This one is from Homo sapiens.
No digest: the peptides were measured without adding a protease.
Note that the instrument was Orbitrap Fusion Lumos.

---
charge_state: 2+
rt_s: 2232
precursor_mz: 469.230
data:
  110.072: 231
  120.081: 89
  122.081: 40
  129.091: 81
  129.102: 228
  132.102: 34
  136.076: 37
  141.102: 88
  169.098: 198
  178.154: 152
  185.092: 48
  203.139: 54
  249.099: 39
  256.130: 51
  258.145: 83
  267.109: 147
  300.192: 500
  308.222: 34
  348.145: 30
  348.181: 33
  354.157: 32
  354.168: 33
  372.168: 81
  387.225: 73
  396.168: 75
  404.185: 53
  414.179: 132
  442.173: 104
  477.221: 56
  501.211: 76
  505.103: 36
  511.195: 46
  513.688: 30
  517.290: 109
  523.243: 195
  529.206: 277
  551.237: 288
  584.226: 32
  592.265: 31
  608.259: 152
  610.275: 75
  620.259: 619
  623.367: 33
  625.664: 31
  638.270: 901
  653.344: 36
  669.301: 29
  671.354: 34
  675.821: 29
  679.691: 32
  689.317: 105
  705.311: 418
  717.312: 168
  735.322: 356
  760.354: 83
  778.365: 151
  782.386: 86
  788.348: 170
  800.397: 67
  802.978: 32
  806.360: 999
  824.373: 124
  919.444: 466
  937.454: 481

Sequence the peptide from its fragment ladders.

Precursor m/z = 469.230, charge = 2+, neutral mass = 936.445 Da.

Reading from the C-terminal end, the y series starts at water plus a proton (19.018):
y1 132.102: +113.084 = L/I
y2 203.139: +71.037 = A
y3 300.192: +97.053 = P
y4 387.225: +87.033 = S
y6 671.354: +284.129 = a gap that could be F + H
y7 800.397: +129.043 = E
From the last y ion to the whole peptide (MH+): 137.06 = H

b ladder (N-terminus first), start = proton (1.007):
b2 267.109: +266.102 = a gap that could be E + H
b3 414.179: +147.070 = F
b4 551.237: +137.058 = H
b5 638.270: +87.033 = S
b6 735.322: +97.052 = P
b7 806.360: +71.038 = A
Beyond the last b ion, up to the whole peptide (MH+, less water): 113.08 = L/I

The assignment is HEFHSPAL, and calculation gives its mass as 936.445 Da. The ladders do not distinguish L from I.

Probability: 0.99
Assignments:
mz,ion
132.102,y1
203.139,y2
300.192,y3
387.225,y4
671.354,y6
800.397,y7
267.109,b2
414.179,b3
551.237,b4
638.270,b5
735.322,b6
806.360,b7
653.344,y6-H2O
782.386,y7-H2O
249.099,b2-H2O
396.168,b3-H2O
620.259,b5-H2O
717.312,b6-H2O
788.348,b7-H2O
523.243,a4
610.275,a5
778.365,a7
937.454,precursor
141.102,int PA-CO
169.098,int PA
185.092,int SP
256.130,int SPA
354.157,int FHS-H2O
372.168,int FHS
501.211,int EFHS
110.072,imm. H
120.081,imm. F